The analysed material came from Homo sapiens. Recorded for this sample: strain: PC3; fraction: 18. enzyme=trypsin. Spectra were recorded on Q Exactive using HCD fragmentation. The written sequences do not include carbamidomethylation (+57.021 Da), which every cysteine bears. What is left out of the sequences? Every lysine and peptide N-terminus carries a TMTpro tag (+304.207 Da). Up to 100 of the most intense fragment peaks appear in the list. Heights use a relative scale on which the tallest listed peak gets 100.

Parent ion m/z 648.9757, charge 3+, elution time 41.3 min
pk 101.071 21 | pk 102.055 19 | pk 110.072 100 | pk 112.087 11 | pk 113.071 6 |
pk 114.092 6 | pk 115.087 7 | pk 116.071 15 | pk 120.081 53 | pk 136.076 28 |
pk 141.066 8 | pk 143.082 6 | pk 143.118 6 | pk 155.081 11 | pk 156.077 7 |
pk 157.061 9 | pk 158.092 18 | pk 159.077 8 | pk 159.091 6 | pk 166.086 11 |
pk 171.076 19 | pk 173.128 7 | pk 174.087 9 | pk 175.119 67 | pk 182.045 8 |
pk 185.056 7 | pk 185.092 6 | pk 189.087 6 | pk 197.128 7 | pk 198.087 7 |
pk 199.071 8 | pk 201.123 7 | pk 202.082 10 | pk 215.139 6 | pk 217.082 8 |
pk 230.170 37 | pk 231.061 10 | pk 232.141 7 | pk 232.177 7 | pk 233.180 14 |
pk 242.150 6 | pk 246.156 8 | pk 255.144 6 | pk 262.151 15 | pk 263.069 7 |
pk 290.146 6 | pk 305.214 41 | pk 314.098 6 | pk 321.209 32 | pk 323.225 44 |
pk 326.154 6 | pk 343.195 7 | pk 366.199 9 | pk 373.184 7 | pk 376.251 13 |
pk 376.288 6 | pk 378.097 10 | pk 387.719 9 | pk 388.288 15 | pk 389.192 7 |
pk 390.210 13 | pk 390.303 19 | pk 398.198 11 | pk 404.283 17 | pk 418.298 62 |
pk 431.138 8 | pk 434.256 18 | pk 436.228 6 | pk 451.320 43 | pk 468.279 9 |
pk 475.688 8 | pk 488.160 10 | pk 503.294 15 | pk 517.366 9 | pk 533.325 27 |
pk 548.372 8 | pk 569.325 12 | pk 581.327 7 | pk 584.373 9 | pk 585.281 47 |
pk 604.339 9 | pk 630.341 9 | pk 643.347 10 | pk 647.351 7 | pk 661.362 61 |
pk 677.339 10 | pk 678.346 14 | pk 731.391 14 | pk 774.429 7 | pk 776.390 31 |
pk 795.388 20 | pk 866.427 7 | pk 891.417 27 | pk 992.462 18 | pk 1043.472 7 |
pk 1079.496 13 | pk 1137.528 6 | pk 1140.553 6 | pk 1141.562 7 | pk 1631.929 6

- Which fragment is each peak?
    175.119 y1
  262.151 y2
  390.210 y3
  503.294 y4
  604.339 y5
  661.362 y6
  776.390 y7
  891.417 y8
  992.462 y9
  1079.496 y10
  418.298 b1
  533.325 b2
  795.388 b4
  866.427 b5
  158.092 y1-NH3
  373.184 y3-NH3
  643.347 y6-H2O
  630.341 b3-H2O
  731.391 b4-CH4SO
  390.303 a1
  343.195 int. TLQ
  378.097 int. N[Deamidated]DM[Oxidation]
  101.071 immonium Q
  112.087 immonium R-NH3
  305.214 cleaved tag

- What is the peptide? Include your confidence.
  LN[Deamidated]DM[Oxidation]ASTDDGTLQSR
Assignment confidence: very high, 99%

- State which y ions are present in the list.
  y1, y2, y3, y4, y5, y6, y7, y8, y9 and y10.

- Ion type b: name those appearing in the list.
  b1, b2, b4 and b5.